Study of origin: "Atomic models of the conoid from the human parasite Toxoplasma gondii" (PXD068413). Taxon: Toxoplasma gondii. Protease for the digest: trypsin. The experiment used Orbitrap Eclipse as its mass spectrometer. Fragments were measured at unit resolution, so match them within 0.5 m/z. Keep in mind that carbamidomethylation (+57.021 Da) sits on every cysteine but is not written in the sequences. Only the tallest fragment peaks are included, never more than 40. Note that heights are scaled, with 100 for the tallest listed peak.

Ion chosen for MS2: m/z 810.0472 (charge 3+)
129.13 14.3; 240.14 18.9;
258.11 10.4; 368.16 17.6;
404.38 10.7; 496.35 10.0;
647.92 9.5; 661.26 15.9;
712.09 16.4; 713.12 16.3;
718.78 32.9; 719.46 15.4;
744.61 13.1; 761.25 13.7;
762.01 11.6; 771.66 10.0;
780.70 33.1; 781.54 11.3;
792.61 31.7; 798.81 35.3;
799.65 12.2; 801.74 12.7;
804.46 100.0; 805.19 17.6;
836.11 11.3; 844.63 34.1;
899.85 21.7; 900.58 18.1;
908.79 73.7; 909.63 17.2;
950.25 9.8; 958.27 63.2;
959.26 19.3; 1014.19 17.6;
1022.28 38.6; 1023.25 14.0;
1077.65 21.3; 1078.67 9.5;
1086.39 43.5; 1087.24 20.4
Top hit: EQQQVQQHEQNEDRSLFER
Reliability: probable
Alternative assignments: none in contention
Calculated monoisotopic mass: 2427.1163 Da
Bonds covered: 8 of 18
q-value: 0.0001
Source protein: Dense granule protein 5 (GRA5, Q07828)
Protein's organism: Toxoplasma gondii
Residues the ladder does not order: E1-Q2, E9-D13, R14-R19
Peaks accounted for:
- 240.14: b2-H2O+
- 258.11: b2+
- 368.16: b3-H2O+
- 404.38: y6++
- 496.35: b4-H2O+
- 712.09: y11++
- 780.70: y12++
- 804.46: p-H2O+++
- 844.63: y13++
- 908.79: y14++
- 958.27: y15++
- 1022.28: y16++
- 1086.39: y17++